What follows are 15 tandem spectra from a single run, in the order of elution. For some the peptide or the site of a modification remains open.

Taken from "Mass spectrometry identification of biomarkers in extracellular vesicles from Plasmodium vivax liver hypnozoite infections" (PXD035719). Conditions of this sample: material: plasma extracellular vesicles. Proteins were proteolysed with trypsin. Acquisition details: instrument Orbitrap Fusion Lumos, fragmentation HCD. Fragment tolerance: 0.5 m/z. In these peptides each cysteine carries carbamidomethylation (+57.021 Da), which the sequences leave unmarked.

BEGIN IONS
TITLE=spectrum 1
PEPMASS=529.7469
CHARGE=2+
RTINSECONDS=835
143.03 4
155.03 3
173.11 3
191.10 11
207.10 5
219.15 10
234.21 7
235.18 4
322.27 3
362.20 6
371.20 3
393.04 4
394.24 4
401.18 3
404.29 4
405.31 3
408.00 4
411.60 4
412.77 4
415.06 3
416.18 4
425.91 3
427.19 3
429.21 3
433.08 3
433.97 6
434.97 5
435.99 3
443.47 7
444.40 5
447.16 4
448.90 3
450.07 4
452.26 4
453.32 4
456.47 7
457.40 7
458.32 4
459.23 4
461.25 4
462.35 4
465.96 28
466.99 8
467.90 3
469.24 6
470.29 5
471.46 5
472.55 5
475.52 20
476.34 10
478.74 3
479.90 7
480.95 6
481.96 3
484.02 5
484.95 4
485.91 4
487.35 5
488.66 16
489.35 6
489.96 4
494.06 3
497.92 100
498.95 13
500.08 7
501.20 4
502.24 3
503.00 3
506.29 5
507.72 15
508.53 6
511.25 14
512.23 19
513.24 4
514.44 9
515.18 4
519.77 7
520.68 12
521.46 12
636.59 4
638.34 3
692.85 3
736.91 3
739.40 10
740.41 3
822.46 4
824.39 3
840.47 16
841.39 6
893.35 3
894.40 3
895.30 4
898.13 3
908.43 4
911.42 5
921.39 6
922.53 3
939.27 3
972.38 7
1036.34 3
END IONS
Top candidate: M(+15.99)ATTM(+31.99)IQSK
ID confidence: high
Mods: oxidation on M1 and dioxidation on M5; Theoretical neutral mass: 1057.4784 Da; Explained intensity: 17%; Cleavages seen: 7 of 8; Observed mass: 1057.479 Da
Peak assignments: 234.21 [y2+], 362.20 [y3+], 475.52 [y4+], 638.34 [y5+], 739.40 [y6+], 840.47 [y7+], 911.42 [y8+], 219.15 [b2+], 822.46 [y7-H2O+], 191.10 [a2+], 520.68 [prec-H2O++], 740.41 [y6+ isotope], 841.39 [y7+ isotope]

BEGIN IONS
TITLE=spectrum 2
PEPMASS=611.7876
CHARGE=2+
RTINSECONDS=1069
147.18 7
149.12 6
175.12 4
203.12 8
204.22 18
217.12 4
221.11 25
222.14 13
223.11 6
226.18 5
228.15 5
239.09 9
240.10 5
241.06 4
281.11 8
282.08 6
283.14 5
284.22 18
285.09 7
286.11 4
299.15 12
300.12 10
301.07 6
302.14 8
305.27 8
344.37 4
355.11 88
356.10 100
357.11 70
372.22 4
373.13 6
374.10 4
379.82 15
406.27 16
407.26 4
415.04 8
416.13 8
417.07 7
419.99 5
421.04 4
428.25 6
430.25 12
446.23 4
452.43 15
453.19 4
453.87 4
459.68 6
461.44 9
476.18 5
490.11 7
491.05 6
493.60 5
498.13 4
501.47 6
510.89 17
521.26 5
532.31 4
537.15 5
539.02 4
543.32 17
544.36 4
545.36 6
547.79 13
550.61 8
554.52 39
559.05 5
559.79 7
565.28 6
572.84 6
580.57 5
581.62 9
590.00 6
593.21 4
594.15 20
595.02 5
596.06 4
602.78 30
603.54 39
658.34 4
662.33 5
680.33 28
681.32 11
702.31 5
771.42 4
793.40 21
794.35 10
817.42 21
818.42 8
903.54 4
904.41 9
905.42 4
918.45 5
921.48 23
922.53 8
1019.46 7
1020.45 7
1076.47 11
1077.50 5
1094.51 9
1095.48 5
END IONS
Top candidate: unassigned
Observed mass: 1221.561 Da

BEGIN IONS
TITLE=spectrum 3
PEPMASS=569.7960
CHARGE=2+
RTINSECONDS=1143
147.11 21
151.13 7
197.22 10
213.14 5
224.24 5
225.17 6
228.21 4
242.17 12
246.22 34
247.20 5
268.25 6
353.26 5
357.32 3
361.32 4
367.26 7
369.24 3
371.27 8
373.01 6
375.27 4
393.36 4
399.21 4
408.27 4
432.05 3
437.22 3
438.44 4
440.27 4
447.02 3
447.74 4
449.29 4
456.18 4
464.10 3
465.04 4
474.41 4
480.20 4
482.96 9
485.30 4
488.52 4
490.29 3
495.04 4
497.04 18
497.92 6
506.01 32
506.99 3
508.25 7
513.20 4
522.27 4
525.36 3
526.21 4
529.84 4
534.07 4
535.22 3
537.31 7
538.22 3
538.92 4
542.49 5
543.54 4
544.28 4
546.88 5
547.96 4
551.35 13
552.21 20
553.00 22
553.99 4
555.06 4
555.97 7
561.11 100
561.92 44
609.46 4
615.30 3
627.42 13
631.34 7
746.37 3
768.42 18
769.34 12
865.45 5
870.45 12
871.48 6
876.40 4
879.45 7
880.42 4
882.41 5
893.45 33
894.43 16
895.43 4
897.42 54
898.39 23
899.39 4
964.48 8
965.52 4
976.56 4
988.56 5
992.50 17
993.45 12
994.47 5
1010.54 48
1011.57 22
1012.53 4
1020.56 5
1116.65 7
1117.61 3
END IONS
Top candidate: KIEHSFEVK with a sodium ion in place of a proton (+21.982 Da) (unlocalised)
ID confidence: high
Observed mass: 1137.577 Da
Peak assignments: 147.11 [y1+], 246.22 [y2+], 522.27 [y4+], 897.42 [y7+], 1010.54 [y8+], 506.01 [y8++], 242.17 [b2+], 393.36 [b3+], 893.45 [b7+], 992.50 [b8+], 228.21 [y2-H2O+], 879.45 [y7-H2O+], 224.24 [b2-H2O+], 225.17 [b2-NH3+], 876.40 [b7-NH3+], 865.45 [a7+], 497.04 [b8++ or y8-H2O++], 561.11 [prec-H2O++], 894.43 [b7+ isotope], 898.39 [y7+ isotope], 1011.57 [y8+ isotope]

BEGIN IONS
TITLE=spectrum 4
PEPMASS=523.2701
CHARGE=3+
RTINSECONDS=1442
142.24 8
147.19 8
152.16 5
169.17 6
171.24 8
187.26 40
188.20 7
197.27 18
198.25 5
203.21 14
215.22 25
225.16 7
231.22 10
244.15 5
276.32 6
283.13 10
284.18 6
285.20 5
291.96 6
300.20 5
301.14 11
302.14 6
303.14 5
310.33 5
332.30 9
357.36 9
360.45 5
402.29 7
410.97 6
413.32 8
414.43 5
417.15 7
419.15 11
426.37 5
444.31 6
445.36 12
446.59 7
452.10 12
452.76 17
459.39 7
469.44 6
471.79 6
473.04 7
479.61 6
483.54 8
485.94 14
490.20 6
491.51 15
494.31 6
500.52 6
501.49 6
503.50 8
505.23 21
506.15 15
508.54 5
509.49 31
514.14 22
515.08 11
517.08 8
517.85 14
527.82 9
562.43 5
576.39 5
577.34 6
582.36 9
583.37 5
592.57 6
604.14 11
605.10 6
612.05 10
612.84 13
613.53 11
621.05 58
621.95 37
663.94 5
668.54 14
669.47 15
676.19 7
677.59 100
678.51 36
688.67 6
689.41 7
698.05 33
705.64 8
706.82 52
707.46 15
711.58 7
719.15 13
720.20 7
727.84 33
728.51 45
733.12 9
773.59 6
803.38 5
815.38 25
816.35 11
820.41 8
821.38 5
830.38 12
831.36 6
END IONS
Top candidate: unknown
Observed mass: 1566.788 Da

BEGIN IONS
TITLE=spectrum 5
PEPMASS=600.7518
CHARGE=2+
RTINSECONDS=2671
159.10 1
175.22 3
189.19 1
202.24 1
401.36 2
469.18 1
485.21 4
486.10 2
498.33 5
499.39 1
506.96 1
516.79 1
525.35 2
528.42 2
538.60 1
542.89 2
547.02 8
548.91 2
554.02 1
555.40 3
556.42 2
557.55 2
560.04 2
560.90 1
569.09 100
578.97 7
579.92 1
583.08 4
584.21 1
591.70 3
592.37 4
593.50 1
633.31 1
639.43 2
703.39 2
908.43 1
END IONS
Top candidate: TSTADYAM(+15.99)FR with a sodium ion in place of a proton (+21.982 Da); the site is not settled
ID confidence: low
Observed mass: 1199.489 Da
Peak assignments: 175.22 [y1+], 703.39 [y5+], 498.33 [b5+], 591.70 [prec-H2O++], 499.39 [b5+ isotope]

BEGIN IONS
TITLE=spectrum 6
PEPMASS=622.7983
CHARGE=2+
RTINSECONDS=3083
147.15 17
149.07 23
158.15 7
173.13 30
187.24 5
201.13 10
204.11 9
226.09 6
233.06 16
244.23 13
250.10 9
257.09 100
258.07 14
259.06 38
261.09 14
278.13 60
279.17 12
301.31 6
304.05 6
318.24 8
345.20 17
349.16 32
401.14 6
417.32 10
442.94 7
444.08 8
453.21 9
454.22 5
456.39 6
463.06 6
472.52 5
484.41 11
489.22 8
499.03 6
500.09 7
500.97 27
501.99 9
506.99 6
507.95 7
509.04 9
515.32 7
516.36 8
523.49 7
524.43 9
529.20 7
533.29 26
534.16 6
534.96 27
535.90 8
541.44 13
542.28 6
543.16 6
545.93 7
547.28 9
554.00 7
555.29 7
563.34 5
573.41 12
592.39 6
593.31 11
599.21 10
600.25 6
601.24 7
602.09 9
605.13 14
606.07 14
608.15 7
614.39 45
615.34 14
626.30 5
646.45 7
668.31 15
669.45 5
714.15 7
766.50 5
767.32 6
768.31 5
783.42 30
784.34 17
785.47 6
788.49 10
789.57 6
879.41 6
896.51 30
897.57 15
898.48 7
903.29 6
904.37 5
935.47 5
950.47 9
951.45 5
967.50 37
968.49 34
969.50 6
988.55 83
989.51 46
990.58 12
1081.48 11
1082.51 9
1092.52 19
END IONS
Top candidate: YNALDLTNNGK with a sodium ion in place of a proton (+21.982 Da); the site is not settled
ID confidence: high
Observed mass: 1243.582 Da
Peak assignments: 147.15 [y1+], 204.11 [y2+], 318.24 [y3+], 533.29 [y5+], 646.45 [y6+], 783.42 [y7+], 896.51 [y8+], 967.50 [y9+], 484.41 [y9++], 541.44 [y10++], 278.13 [b2+], 349.16 [b3+], 599.21 [b5+], 515.32 [y5-H2O+], 516.36 [y5-NH3+], 879.41 [y8-NH3+], 950.47 [y9-NH3+], 261.09 [b2-NH3+], 250.10 [a2+], 1081.48 [y10+ or b10-NH3+], 534.16 [y5+ isotope], 784.34 [y7+ isotope], 897.57 [y8+ isotope], 951.45 [y9-NH3+ isotope]

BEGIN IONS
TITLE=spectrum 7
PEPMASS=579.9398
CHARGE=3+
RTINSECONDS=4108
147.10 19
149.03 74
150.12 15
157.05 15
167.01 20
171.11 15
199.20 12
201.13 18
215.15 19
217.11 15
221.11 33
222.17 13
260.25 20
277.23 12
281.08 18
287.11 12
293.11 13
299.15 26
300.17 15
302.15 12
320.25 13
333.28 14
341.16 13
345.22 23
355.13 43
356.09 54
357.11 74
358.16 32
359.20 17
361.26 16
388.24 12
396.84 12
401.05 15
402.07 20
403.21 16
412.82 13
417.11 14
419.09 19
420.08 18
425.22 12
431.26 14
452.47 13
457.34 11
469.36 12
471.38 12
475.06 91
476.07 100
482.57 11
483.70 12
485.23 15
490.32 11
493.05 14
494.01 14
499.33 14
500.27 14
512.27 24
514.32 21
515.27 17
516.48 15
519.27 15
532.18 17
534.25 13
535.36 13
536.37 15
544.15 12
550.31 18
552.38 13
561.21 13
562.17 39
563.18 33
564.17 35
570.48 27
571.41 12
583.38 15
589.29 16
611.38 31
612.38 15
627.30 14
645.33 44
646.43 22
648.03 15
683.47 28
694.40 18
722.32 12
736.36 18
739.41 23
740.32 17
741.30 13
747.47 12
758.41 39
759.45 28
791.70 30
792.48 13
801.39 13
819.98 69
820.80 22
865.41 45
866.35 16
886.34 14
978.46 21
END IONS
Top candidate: VGSEAEGYALQVSSYR with a sodium ion in place of a proton (+21.982 Da) (unlocalised)
ID confidence: high
Observed mass: 1736.798 Da
Peak assignments: 425.22 [y3+], 512.27 [y4+], 611.38 [y5+], 739.41 [y6+], 544.15 [y9++], 648.03 [y11++], 683.47 [y12++], 791.70 [y14++], 819.98 [y15++], 886.34 [b9+], 564.17 [b11++], 355.13 [b4-H2O+], 157.05 [b2+ or y1-H2O+], 612.38 [y5+ isotope]

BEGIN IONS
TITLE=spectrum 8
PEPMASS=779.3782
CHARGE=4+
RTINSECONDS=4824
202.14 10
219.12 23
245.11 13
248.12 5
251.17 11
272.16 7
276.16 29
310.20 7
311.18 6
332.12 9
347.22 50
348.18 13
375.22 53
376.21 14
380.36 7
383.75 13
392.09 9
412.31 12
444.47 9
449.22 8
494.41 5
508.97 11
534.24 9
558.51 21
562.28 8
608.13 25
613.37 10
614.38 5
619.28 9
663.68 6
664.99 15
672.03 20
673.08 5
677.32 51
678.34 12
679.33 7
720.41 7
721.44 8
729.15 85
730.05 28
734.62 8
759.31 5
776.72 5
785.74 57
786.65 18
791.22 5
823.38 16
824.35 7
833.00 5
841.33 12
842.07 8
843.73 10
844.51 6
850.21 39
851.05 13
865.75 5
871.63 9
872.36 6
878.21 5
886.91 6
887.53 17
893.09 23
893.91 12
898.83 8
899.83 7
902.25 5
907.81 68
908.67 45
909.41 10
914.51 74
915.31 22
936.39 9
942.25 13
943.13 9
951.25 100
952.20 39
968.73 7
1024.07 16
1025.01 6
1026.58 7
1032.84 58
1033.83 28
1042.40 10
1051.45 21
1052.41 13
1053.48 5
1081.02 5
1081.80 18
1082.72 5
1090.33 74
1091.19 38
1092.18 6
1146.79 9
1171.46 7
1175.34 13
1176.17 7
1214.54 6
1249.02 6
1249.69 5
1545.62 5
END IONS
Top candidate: AMGVPM(+31.99)M(+15.99)GLDYSDEINQVVEVRETVRK
ID confidence: low
Could also be: AM(+31.99)GVPMM(+15.99)GLDYSDEINQVVEVRETVRK [very low]; AM(+31.99)GVPM(+15.99)MGLDYSDEINQVVEVRETVRK [very low]
Too few site-determining ions to place the modification firmly.
Observed mass: 3113.484 Da
Peak assignments (top candidate): 887.53 [y7+], 444.47 [y7++], 508.97 [y8++], 558.51 [y9++], 672.03 [y11++], 729.15 [y12++], 785.74 [y13++], 850.21 [y14++], 907.81 [y15++], 1032.84 [y17++], 1090.33 [y18++], 1146.79 [y19++], 1175.34 [y20++], 833.00 [y21+++], 619.28 [b6+], 823.38 [b8+], 412.31 [b8++], 936.39 [b9+], 1051.45 [b10+], 1214.54 [b11+], 1545.62 [b14+], 886.91 [b16++], 1081.02 [y18-H2O++], 608.13 [y10++ or b11++], 951.25 [y16++ or b17++], 824.35 [b8+ isotope], 1052.41 [b10+ isotope]

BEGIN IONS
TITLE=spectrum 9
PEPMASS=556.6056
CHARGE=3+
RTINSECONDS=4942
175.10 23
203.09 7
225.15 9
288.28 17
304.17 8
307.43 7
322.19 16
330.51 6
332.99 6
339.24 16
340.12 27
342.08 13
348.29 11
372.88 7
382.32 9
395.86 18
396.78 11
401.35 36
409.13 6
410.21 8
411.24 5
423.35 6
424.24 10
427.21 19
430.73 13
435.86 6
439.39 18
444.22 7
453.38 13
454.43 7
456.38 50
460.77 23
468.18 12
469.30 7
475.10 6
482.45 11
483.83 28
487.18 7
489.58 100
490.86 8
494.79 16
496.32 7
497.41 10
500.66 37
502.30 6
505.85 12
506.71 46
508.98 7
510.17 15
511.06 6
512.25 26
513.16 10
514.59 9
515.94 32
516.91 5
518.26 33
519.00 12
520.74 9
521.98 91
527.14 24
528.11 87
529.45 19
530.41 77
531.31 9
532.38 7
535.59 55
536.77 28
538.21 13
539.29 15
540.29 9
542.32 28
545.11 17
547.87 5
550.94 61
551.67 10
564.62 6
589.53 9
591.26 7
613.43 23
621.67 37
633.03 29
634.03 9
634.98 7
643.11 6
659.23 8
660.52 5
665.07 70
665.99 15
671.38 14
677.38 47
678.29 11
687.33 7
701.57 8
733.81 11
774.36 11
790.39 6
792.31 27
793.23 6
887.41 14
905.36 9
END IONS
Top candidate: no confident match
Observed mass: 1666.795 Da

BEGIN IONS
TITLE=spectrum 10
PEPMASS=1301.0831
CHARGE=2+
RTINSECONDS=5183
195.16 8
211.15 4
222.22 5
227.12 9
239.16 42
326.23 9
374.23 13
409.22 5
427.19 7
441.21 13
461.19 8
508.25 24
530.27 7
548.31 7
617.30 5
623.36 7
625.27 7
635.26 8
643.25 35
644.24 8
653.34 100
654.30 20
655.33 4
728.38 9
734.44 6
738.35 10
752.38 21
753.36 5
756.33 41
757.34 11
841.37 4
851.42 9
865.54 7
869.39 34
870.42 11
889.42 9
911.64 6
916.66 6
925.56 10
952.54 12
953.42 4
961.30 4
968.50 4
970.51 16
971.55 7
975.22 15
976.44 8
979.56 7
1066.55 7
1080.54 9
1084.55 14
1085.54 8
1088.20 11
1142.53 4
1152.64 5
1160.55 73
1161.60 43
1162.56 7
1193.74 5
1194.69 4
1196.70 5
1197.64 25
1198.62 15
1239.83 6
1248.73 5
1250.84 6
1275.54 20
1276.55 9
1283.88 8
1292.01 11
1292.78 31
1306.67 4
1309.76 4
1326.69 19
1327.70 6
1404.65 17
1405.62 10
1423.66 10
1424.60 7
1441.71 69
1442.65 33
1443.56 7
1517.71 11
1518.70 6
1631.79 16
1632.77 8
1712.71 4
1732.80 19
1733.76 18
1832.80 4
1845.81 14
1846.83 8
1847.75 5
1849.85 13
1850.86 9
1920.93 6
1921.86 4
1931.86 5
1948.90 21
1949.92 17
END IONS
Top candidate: THSDSDILTNIEDPSSHVPEFSSS
ID confidence: very high
Mods: none; Theoretical neutral mass: 2600.1514 Da; Explained intensity: 81%; Cleavages seen: 17 of 23; Observed mass: 2600.152 Da; Cleavage: one end was not made by the enzyme
Peak assignments: 427.19 [y4+], 653.34 [y6+], 752.38 [y7+], 889.42 [y8+], 976.44 [y9+], 1160.55 [y11+], 1275.54 [y12+], 1404.65 [y13+], 1517.71 [y14+], 1631.79 [y15+], 1732.80 [y16+], 1845.81 [y17+], 1250.84 [y23++], 239.16 [b2+], 326.23 [b3+], 441.21 [b4+], 643.25 [b6+], 756.33 [b7+], 869.39 [b8+], 970.51 [b9+], 1084.55 [b10+], 1197.64 [b11+], 1326.69 [b12+], 1441.71 [b13+], 1712.71 [b16+], 1849.85 [b17+], 925.56 [b17++], 1948.90 [b18+], 975.22 [b18++], 1088.20 [b20++], 409.22 [y4-H2O+], 635.26 [y6-H2O+], 734.44 [y7-H2O+], 1142.53 [y11-H2O+], 625.27 [b6-H2O+], 738.35 [b7-H2O+], 851.42 [b8-H2O+], 952.54 [b9-H2O+], 1066.55 [b10-H2O+], 1309.76 [b12-NH3+], 1423.66 [b13-H2O+], 1832.80 [b17-NH3+], 1931.86 [b18-NH3+], 211.15 [a2+], 728.38 [a7+], 841.37 [a8+], 1920.93 [a18+], 1292.01 [prec-H2O++], 644.24 [b6+ isotope], 654.30 [y6+ isotope], 753.36 [y7+ isotope], 757.34 [b7+ isotope], 870.42 [b8+ isotope], 971.55 [b9+ isotope], 1085.54 [b10+ isotope], 1161.60 [y11+ isotope], 1198.62 [b11+ isotope], 1276.55 [y12+ isotope], 1327.70 [b12+ isotope], 1405.62 [y13+ isotope], 1442.65 [b13+ isotope], 1518.70 [y14+ isotope], 1632.77 [y15+ isotope], 1733.76 [y16+ isotope], 1846.83 [y17+ isotope], 1850.86 [b17+ isotope], 1949.92 [b18+ isotope]

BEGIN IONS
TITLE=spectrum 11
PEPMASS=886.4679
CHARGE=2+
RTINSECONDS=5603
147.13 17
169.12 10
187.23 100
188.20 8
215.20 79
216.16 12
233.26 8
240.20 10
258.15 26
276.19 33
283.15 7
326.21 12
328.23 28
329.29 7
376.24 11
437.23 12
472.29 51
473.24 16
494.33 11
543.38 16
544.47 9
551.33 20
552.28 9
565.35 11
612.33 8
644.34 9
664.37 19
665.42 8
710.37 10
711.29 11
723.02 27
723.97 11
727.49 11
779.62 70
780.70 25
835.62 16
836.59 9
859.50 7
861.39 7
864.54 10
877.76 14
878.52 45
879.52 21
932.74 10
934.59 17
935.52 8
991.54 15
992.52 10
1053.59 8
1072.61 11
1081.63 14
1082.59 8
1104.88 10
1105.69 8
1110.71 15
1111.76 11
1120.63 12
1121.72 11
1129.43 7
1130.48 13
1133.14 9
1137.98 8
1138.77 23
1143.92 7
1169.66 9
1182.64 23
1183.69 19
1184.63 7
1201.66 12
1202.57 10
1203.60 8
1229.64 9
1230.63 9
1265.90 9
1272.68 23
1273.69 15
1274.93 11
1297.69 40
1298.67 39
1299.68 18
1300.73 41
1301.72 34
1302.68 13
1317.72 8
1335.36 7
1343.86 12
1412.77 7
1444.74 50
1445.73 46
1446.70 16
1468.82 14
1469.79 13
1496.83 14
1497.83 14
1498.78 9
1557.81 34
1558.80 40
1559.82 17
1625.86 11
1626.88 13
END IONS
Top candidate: none found
Observed mass: 1770.921 Da

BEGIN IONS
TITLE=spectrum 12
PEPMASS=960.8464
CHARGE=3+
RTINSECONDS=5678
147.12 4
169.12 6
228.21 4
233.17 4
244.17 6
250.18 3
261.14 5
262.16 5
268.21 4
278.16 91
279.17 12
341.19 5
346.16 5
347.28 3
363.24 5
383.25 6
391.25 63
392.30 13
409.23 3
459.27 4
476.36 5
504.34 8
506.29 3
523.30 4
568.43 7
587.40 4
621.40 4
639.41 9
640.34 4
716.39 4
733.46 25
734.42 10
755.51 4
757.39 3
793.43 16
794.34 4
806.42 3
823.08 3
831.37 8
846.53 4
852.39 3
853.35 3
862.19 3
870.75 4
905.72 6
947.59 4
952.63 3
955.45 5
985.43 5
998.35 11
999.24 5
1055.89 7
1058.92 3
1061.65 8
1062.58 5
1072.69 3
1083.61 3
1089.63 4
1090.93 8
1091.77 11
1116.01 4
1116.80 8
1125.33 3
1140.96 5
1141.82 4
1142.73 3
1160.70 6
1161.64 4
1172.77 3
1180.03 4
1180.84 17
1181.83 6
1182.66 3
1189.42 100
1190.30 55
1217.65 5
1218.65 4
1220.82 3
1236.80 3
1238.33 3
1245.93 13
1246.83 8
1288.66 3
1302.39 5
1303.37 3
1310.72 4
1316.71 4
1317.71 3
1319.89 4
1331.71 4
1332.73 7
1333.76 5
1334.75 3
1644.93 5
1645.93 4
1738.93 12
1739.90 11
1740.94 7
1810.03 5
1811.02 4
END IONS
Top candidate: no confident match
Observed mass: 2879.517 Da

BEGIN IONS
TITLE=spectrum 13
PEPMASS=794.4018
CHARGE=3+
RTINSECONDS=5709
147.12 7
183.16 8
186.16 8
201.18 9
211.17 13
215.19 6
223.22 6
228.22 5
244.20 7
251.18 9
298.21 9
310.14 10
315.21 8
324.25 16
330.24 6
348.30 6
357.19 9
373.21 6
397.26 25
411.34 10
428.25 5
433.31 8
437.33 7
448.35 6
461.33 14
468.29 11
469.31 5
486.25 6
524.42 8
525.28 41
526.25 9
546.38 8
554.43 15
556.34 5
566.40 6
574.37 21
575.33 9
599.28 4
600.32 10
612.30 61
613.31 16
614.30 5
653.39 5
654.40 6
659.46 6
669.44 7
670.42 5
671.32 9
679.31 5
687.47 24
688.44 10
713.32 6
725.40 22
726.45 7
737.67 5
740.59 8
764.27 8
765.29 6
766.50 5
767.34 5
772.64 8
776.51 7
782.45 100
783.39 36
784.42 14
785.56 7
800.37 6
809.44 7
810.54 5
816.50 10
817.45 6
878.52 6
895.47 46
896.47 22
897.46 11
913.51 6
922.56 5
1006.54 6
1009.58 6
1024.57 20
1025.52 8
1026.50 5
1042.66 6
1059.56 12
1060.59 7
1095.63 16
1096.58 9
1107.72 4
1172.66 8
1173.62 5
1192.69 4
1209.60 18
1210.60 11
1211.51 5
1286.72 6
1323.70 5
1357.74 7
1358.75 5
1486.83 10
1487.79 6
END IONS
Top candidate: YSPLLLENELNAELGLSGASM(+31.99)K
ID confidence: high
Mods: dioxidation on M21; Theoretical neutral mass: 2380.1832 Da; Explained intensity: 63%; Cleavages seen: 19 of 21; Observed mass: 2380.184 Da
Peak assignments: 147.12 [y1+], 310.14 [y2+], 397.26 [y3+], 468.29 [y4+], 525.28 [y5+], 612.30 [y6+], 725.40 [y7+], 782.45 [y8+], 895.47 [y9+], 448.35 [y9++], 1024.57 [y10+], 1095.63 [y11+], 1209.60 [y12+], 251.18 [b2+], 348.30 [b3+], 461.33 [b4+], 574.37 [b5+], 687.47 [b6+], 816.50 [b7+], 1059.56 [b9+], 1172.66 [b10+], 1286.72 [b11+], 1357.74 [b12+], 1486.83 [b13+], 878.52 [y9-NH3+], 1006.54 [y10-H2O+], 330.24 [b3-H2O+], 556.34 [b5-H2O+], 669.44 [b6-H2O+], 913.51 [b8-NH3+], 223.22 [a2+], 433.31 [a4+], 546.38 [a5+], 659.46 [a6+], 526.25 [y5+ isotope], 575.33 [b5+ isotope], 613.31 [y6+ isotope], 688.44 [b6+ isotope], 817.45 [b7+ isotope], 896.47 [y9+ isotope], 1025.52 [y10+ isotope], 1060.59 [b9+ isotope], 1096.58 [y11+ isotope], 1173.62 [b10+ isotope], 1210.60 [y12+ isotope], 1358.75 [b12+ isotope], 1487.79 [b13+ isotope]

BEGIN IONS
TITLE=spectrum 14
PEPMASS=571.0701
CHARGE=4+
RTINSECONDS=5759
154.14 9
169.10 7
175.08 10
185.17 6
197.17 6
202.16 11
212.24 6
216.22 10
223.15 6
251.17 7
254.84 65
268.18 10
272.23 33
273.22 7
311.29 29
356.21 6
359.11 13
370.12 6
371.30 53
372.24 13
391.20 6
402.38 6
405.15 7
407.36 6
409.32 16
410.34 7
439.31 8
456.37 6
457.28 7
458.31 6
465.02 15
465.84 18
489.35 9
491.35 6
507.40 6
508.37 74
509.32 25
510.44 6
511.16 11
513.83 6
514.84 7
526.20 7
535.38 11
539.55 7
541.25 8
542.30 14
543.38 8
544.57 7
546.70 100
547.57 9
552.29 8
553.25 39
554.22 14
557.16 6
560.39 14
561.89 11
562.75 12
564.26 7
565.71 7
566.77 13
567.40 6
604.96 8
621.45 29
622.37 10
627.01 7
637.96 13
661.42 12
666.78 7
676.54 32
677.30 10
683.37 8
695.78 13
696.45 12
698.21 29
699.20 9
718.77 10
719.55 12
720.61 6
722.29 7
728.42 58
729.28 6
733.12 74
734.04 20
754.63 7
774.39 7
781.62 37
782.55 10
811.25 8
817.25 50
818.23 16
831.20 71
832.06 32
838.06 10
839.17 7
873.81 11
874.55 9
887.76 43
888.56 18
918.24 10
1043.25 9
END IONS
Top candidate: VPSYTLILPSLELPVLHVPR + a calcium ion in place of two protons (+37.947 Da) (site open)
ID confidence: high
Observed mass: 2280.251 Da
Peak assignments: 175.08 [y1+], 272.23 [y2+], 371.30 [y3+], 508.37 [y4+], 254.84 [y4++], 621.45 [y5+], 311.29 [y5++], 409.32 [y7++], 698.21 [y12++], 754.63 [y13++], 811.25 [y14++], 918.24 [y16++], 1043.25 [y18++], 728.42 [y19+++], 197.17 [b2+], 661.42 [b6+], 676.54 [b12++], 733.12 [b13++], 781.62 [b14++], 831.20 [b15++], 887.76 [b16++], 491.35 [y4-NH3+], 169.10 [a2+], 465.84 [y8++ or y12+++], 566.77 [prec-H2O++++], 372.24 [y3+ isotope], 509.32 [y4+ isotope], 622.37 [y5+ isotope]

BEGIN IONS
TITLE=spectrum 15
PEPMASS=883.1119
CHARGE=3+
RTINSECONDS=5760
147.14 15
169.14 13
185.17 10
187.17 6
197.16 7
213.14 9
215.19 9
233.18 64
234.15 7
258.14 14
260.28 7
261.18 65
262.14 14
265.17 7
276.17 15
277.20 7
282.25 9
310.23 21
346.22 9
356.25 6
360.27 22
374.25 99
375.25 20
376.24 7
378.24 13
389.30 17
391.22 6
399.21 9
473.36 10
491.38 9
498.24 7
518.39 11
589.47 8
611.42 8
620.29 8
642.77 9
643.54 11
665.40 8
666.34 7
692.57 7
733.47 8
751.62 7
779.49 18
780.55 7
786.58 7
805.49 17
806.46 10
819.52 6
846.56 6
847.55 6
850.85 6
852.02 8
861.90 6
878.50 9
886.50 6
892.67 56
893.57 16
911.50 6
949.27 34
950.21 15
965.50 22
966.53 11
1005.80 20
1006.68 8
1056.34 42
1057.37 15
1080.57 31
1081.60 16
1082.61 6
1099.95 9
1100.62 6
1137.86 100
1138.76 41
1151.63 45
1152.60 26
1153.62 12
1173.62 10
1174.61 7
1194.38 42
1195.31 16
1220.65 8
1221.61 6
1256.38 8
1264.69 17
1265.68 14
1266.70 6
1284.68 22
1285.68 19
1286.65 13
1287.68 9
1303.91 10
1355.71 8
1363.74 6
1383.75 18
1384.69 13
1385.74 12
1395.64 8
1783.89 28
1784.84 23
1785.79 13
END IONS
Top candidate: M(+15.99)LIYTILPDGEVIADSVNFEIEK with a sodium ion in place of a proton (+21.982 Da) (unlocalised)
ID confidence: high
Observed mass: 2646.314 Da
Peak assignments: 147.14 [y1+], 276.17 [y2+], 389.30 [y3+], 518.39 [y4+], 665.40 [y5+], 779.49 [y6+], 878.50 [y7+], 965.50 [y8+], 1080.57 [y9+], 1151.63 [y10+], 1264.69 [y11+], 1363.74 [y12+], 786.58 [y14++], 1783.89 [y16+], 892.67 [y16++], 949.27 [y17++], 1005.80 [y18++], 1056.34 [y19++], 1137.86 [y20++], 1194.38 [y21++], 261.18 [b2+], 374.25 [b3+], 751.62 [b6+], 1284.68 [b11+], 642.77 [b11++], 1383.75 [b12+], 692.57 [b12++], 258.14 [y2-H2O+], 356.25 [b3-H2O+], 620.29 [b5-H2O+], 733.47 [b6-H2O+], 846.56 [b7-H2O+], 847.55 [b7-NH3+], 233.18 [a2+], 346.22 [a3+], 375.25 [b3+ isotope], 780.55 [y6+ isotope], 966.53 [y8+ isotope], 1081.60 [y9+ isotope], 1152.60 [y10+ isotope], 1265.68 [y11+ isotope], 1285.68 [b11+ isotope], 1384.69 [b12+ isotope], 1784.84 [y16+ isotope]